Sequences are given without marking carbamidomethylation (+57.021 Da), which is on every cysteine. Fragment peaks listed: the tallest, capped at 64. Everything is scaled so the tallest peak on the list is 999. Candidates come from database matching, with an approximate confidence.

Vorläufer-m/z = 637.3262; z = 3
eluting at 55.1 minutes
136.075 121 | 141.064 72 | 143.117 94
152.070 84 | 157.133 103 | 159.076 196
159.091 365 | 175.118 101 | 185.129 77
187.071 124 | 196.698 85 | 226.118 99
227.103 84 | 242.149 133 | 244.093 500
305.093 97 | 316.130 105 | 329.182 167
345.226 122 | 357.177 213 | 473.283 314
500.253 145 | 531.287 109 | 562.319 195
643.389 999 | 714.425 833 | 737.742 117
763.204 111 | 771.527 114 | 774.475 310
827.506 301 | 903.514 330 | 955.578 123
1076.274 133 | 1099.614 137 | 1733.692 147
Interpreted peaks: y1+ +R (175.118) | y3+ +GI (345.226) | y4+ +Q (473.283) | y6+ +GL (643.389) | y7+ +A (714.425) | y8+ +I (827.506) | y9+ +Q (955.578) | y11+ +GS (1099.614) | b2+ +DA (187.071) | b3+ +G (244.093) | b4+ +L (357.177) | a2+ (159.076) | a4+ (329.182) | internal-IA-CO (157.133) | internal-IA (185.129) | internal-QI (242.149) | internal-CGS (305.093)
Candidate peptides:
1. DAGLFFCGSQIAGLQGIR	high
Modified residues: only the fixed ones | Error: +2.7 ppm | Bonds covered: 11 of 17 | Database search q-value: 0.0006 | Observed mass: 1908.957 Da | Residues whose order the peaks leave open: D1-A2, F5-C7, G8-S9, G13-L14, G16-I17

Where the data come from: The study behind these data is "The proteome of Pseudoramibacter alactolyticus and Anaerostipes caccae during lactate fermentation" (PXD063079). The study covers Anaerostipes caccae and Pseudoramibacter alactolyticus. The sample: material: cells; time: mid-exponential phase. Cleaved with trypsin. Tandem mass spectra were obtained on Q Exactive by means of HCD fragmentation.